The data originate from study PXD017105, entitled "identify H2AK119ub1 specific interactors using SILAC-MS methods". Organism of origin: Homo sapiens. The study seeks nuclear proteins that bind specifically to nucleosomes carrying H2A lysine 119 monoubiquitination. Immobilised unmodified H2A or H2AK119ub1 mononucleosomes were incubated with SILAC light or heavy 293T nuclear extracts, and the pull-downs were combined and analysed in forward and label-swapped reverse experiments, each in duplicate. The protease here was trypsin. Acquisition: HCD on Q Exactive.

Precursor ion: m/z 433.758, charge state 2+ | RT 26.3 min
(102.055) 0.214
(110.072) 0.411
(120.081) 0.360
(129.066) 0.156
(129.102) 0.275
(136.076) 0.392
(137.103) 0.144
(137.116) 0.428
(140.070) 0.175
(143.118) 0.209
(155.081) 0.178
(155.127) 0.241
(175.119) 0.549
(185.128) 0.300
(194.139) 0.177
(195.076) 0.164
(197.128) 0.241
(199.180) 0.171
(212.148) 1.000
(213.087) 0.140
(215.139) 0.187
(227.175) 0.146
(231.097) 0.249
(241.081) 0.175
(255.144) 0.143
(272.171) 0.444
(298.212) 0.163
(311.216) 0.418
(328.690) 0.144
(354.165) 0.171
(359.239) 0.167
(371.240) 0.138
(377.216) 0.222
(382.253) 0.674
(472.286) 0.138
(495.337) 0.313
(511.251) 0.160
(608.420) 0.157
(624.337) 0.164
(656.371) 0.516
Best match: EELLAVGK[+8.0142], probability 0.99
Formula: C32[13C]6H67N7[15N]2O13; Calculated mass: 865.5000 Da; Backbone bonds with an ion: 6 of 7; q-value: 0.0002; Organism: Homo sapiens; Precursor neutral mass: 865.501 Da
Fragment annotation: 102.055: a1, 137.116: y1-H2O, 155.127: y1, 194.139: y2-H2O, 212.148: y2, 231.097: a2, 241.081: b2-H2O, 298.212: internal LLA, 311.216: y3, 354.165: b3-H2O, 382.253: y4, 495.337: y5, 608.420: y6